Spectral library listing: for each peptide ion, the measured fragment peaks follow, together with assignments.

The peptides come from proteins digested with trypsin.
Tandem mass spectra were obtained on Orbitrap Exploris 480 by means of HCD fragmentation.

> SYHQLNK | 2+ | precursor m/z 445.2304
{110.0712, 70} [imm. H] {112.0869, 17} {115.0865, 7} {120.0807, 100} {129.1022, 86} [y1-H2O]
{130.0862, 26} [y1-NH3] {131.0814, 57} {136.0755, 21} [imm. Y] {147.1128, 33} [y1] {149.0447, 17}
{155.0814, 16} {155.0928, 8} {158.0921, 7} {159.0764, 23} {166.1136, 19}
{167.0555, 11} {175.1190, 59} {178.0865, 7} {187.0713, 8} {200.1397, 8}
{204.1344, 19} {205.0971, 10} {222.6559, 23} {223.1079, 81} [a2] {226.1187, 17}
{242.1503, 11} {261.1561, 12} [y2] {266.1253, 27} {288.2031, 9} {314.1917, 7}
{320.1824, 37} [y5^2] {331.2206, 10} {341.0179, 31} {341.1749, 7} {359.0285, 84}
{361.1975, 8} {370.1511, 16} [b3-H2O] {374.2402, 9} [y3] {379.2088, 9} [internal HQL] {388.1613, 24} [b3]
{396.1857, 12} {405.1862, 9} {426.7214, 9} {427.2226, 13} {434.2075, 7}
{435.2339, 22} {435.7292, 42} {436.2271, 44} [precursor-H2O^2] {462.7179, 26} {466.2517, 15}
{484.2879, 9} [y4-H2O] {485.2696, 9} [y4-NH3] {493.2512, 7} [internal HQLN] {494.2346, 8} {502.2987, 15} [y4]
{516.2200, 21} [b4] {594.3108, 8} {629.3011, 8} [b5] {637.3553, 8} {639.3565, 31} [y5]
{681.3413, 21} {734.3296, 8} {774.3362, 15} {924.4267, 11}
Confidence in the match: 99%

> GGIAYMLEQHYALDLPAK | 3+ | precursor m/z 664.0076
{110.0712, 14} [imm. H] {120.0807, 48} {129.1022, 18} [y1-H2O] {130.0862, 6} [y1-NH3] {136.0756, 23} [imm. Y]
{143.1177, 9} {147.1127, 13} [y1] {156.0765, 6} {157.1333, 8} {171.0765, 5}
{171.1126, 7} {175.1189, 18} {181.0609, 5} {185.0558, 4} {185.1286, 6}
{185.1648, 4} {186.1238, 4} {199.0714, 9} {199.1806, 6} {200.1394, 7} [a3]
{201.1232, 7} [y2-NH3] {207.1129, 7} {209.1398, 6} {215.1391, 5} {216.0981, 34}
{218.1501, 5} [y2] {226.0824, 16} {227.1757, 4} {228.1346, 19} [b3] {229.1186, 8}
{233.1651, 12} {235.1079, 9} {237.1350, 5} {243.1335, 4} {244.0931, 59}
{271.1765, 5} [a4] {295.1105, 4} {299.1722, 5} [b4] {315.2027, 21} [y3] {332.1241, 4}
{342.2015, 5} {373.1511, 6} {374.1326, 6} {391.1611, 54} {428.2867, 11} [y4]
{474.2823, 11} {603.3280, 4} {643.3290, 4} {660.3462, 42} {699.3751, 5} [y12^2]
{727.4363, 5} [y7] {753.4359, 6} {764.8948, 5} [y13^2] {806.3852, 4} {823.4102, 100}
{846.4245, 4} [y14^2] {882.4462, 4} {890.4985, 7} [y8] {936.4970, 51} {983.5390, 4}
{1027.5586, 5} [y9] {1083.5619, 54} {1112.5494, 5} {1222.5886, 7}
Confidence in the match: 99%

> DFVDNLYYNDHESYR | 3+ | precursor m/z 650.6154
{110.0712, 13} [imm. H] {120.0807, 34} [imm. F] {127.0865, 4} {129.1022, 18} {130.0650, 4}
{130.0862, 5} {136.0756, 32} [imm. Y] {147.1128, 13} {159.0915, 4} {169.0973, 4}
{173.1285, 4} {175.0866, 8} {175.1190, 19} [y1] {185.1286, 3} {185.1649, 4}
{186.1238, 13} {187.1078, 4} [internal VD-CO] {190.0863, 3} {199.1806, 4} {200.1394, 9} [internal NL-CO]
{201.1236, 5} {214.1188, 5} {215.1030, 5} [internal VD] {217.0973, 5} {228.1347, 8} [internal NL]
{230.0775, 28} [internal DN] {233.1652, 4} {235.1079, 100} [a2] {249.1603, 4} {260.1974, 11}
{263.1032, 33} [b2] {279.0979, 6} {288.2034, 3} {299.1395, 7} {315.1667, 3}
{329.1458, 12} [internal VDN] {343.1615, 13} [internal DNL] {362.1709, 3} [b3] {373.2810, 8} {392.1803, 22}
{406.2093, 4} {414.2349, 3} {425.2145, 9} [y3] {442.2300, 4} [internal VDNL] {460.6968, 6} [y7^2]
{477.2723, 4} {542.2274, 13} [y8^2] {554.2565, 9} [y4] {615.3472, 4} {623.7597, 17} [y9^2]
{624.4279, 4} {633.3448, 4} {652.4215, 9} {680.3019, 6} [y10^2] {691.3157, 24} [y5]
{737.3242, 3} [y11^2] {786.3237, 4} [y12-NH3^2] {794.8358, 6} [y12^2] {806.3412, 10} [y6] {920.3843, 26} [y7]
{1066.4255, 4} [y8-NH3] {1083.4491, 38} [y8] {1086.4749, 5} {1246.5125, 26} [y9]
Confidence in the match: 99%

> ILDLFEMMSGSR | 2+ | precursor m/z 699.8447
{110.0714, 2} {120.0807, 13} [imm. F] {129.1022, 6} {130.2812, 4} {130.3925, 2}
{136.0758, 4} {143.1180, 2} {147.1127, 3} {157.1336, 2} {158.0923, 5} [y1-NH3]
{173.1287, 2} {175.1188, 9} [y1] {183.1129, 2} {186.0878, 2} {197.1285, 2}
{199.1805, 71} [a2] {200.1396, 3} {201.1234, 12} [internal LD-CO] {215.1391, 2} {227.1756, 32} [b2]
{228.1347, 3} {229.1185, 13} [internal LD] {233.1647, 6} [internal LF-CO] {242.1507, 2} {243.1342, 2}
{245.1267, 2} [y2-NH3] {249.1237, 2} [internal FE-CO] {261.1602, 6} [internal LF] {262.1519, 2} [y2] {277.1183, 6} [internal FE]
{299.1720, 2} {302.1479, 2} [y3-NH3] {314.2078, 2} [a3] {319.1721, 7} [y3] {331.1666, 1}
{342.2023, 81} [b3] {376.1869, 8} [internal DLF] {389.1782, 4} [y4-NH3] {390.2031, 3} [internal LFE] {406.2043, 18} [y4]
{408.1594, 3} [internal FEM] {427.2902, 6} [a4] {443.2650, 2} {444.2488, 3} {455.2876, 3} [b4]
{461.2754, 2} {489.2697, 5} [internal LDLF] {505.2282, 6} [internal DLFE] {520.2181, 3} [y5-NH3] {537.2445, 21} [y5]
{618.3102, 3} {636.2693, 2} {651.2574, 2} [y6-NH3] {668.2847, 47} [y6] {779.3155, 5} [y7-H2O]
{780.3088, 4} {797.3270, 63} [y7] {926.3815, 3} [y8-H2O] {944.3953, 90} [y8] {1057.4795, 39} [y9]
{1154.4989, 5} [y10-H2O] {1155.4913, 5} {1172.5066, 100} [y10] {1285.5906, 19} [y11]
Confidence in the match: 99%

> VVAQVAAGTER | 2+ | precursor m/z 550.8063
{110.0712, 3} {129.1020, 3} {130.0862, 1} {136.0756, 7} {143.1178, 2} [internal VA-CO]
{147.1126, 2} {171.1129, 4} [internal VA] {171.1491, 76} [a2] {172.1082, 1} [internal AQ-CO] {175.1188, 14} [y1]
{183.0764, 7} {183.1127, 1} {199.1441, 55} [b2] {200.1030, 30} [internal AQ] {200.1370, 3} [internal QV-CO]
{211.1552, 1} {228.1347, 2} [internal QV] {265.1182, 3} {270.1815, 10} [b3] {282.1450, 4}
{287.2079, 6} {299.1715, 18} [internal VAQ] {304.1609, 2} [y2] {325.1870, 1} {327.1665, 3}
{353.1815, 1} {353.2183, 2} {369.2585, 1} {370.2109, 3} [internal AQVA] {370.2414, 3} [a4]
{372.1868, 2} {381.2129, 2} [b4-NH3] {387.2706, 2} {398.2397, 13} [b4] {405.2085, 2} [y3]
{407.2140, 9} [y8-H2O^2] {416.2191, 2} [y8^2] {434.7107, 1} {441.2463, 1} {445.2041, 2} [y4-NH3]
{459.7657, 1} {462.2305, 20} [y4] {469.2751, 2} {469.3128, 2} [a5] {474.2672, 3}
{497.3080, 2} [b5] {516.2401, 2} [y5-NH3] {533.2667, 30} [y5] {533.3083, 2} {569.2664, 2}
{587.2776, 2} [y6-NH3] {604.3042, 95} [y6] {660.3276, 3} {686.3475, 2} [y7-NH3] {703.3724, 70} [y7]
{743.3677, 3} {807.3649, 2} {813.4229, 3} [y8-H2O] {814.4057, 10} [y8-NH3] {831.4311, 32} [y8]
{867.4332, 3} {885.4412, 5} [y9-NH3] {902.4678, 100} [y9] {1001.5367, 8} [y10]
Confidence in the match: 99%

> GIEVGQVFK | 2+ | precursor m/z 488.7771
{120.0808, 3} [imm. F] {129.1021, 5} [y1-H2O] {130.0863, 3} [y1-NH3] {143.0814, 1} {143.1176, 100} [a2]
{147.1127, 9} [y1] {169.0604, 1} {171.1127, 29} [b2] {183.1128, 8} {186.0873, 12} [internal GQ]
{201.1234, 5} [internal EV-CO] {211.1081, 3} [internal EV-H2O] {219.1493, 1} [internal VF-CO] {229.1185, 3} [internal EV] {240.1345, 2}
{243.1343, 2} [internal IE] {247.1442, 1} [internal VF] {268.1287, 1} {276.1708, 2} [y2-H2O] {285.1559, 18} [internal VGQ]
{294.1813, 17} [y2] {300.1556, 8} [b3] {303.1667, 1} {356.2287, 2} {368.1917, 1}
{384.2238, 3} [internal VGQV] {387.2018, 1} {393.2495, 10} [y3] {396.1876, 8} {414.1977, 5} [internal EVGQ]
{432.2223, 2} [internal GQVF] {467.2614, 2} {485.2709, 2} {495.2563, 3} {503.2962, 1} [y4-H2O]
{504.2804, 2} [y4-NH3] {513.2666, 3} {521.3084, 2} [y4] {561.3035, 3} [y5-NH3] {578.3290, 26} [y5]
{677.3973, 17} [y6] {788.4298, 8} [y7-H2O] {806.4397, 25} [y7]
Confidence in the match: 99%